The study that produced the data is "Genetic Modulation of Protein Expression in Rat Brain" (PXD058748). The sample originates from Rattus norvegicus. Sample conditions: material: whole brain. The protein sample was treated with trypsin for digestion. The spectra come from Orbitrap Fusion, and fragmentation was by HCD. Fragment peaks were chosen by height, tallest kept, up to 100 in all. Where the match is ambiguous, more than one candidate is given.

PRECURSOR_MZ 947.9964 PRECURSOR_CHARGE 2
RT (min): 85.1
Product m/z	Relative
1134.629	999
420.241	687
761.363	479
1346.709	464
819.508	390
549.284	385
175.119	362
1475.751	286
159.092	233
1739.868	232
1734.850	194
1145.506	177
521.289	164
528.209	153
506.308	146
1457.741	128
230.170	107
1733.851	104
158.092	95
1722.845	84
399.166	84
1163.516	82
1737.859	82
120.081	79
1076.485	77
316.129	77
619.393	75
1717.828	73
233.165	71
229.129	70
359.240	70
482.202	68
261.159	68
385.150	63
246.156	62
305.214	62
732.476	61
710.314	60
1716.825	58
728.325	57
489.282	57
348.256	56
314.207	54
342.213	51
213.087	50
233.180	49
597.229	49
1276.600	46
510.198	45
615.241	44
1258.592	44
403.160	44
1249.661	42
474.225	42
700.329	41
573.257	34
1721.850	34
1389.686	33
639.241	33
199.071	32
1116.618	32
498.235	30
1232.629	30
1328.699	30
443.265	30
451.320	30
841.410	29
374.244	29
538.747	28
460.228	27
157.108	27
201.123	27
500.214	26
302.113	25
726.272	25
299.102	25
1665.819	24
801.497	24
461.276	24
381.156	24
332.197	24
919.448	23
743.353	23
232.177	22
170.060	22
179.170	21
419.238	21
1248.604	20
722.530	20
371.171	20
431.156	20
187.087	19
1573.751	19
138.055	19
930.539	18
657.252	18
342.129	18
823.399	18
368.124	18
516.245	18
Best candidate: [TMTpro]-DEPDWESLIFLAR - 99%
PTMs: a TMTpro tag on the N-terminus | Elemental formula: C81[13C]7H132N18[15N]2O26 | Precursor error: -0.8 ppm | Share of listed intensity explained: 78% | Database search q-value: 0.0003 | Protein's organism: Rattus norvegicus | Precursor neutral mass: 1893.978 Da
Peak identities:
- 1134.629: y9
- 420.241: b1
- 761.363: b4
- 1346.709: y11
- 819.508: y7
- 549.284: b2
- 175.119: y1
- 1475.751: y12
- 159.092: imm W
- 1145.506: b7-H2O
- 521.289: a2
- 528.209: internal EPDW
- 506.308: y4
- 1457.741: y12-H2O
- 158.092: y1-NH3
- 399.166: internal PDW
- 1163.516: b7
- 120.081: imm F
- 1076.485: b6
- 316.129: internal WE
- 619.393: y5
- 233.165: internal IF-CO
- 229.129: y2-NH3
- 359.240: y3
- 261.159: internal IF
- 385.150: internal WES-H2O
- 246.156: y2
- 305.214: cleaved tag
- 732.476: y6
- 728.325: internal PDWESL
- 489.282: y4-NH3
- 314.207: internal SLI
- 342.213: y3-NH3
- 213.087: internal PD
- 1276.600: b8
- 615.241: internal PDWES
- 1258.592: b8-H2O
- 403.160: internal WES
- 1249.661: y10
- 1389.686: b9
- 1116.618: y9-H2O
- 1232.629: y10-NH3
- 1328.699: y11-H2O
- 374.244: internal LIF
- 157.108: y1-H2O
- 201.123: internal SL
- 302.113: internal DW
- 801.497: y7-H2O
- 461.276: internal SLIF
- 332.197: internal FLA
- 743.353: b4-H2O
- 1248.604: a8
- 431.156: internal DWE
- 930.539: y8-H2O
- 342.129: internal EPD
- 516.245: internal WESL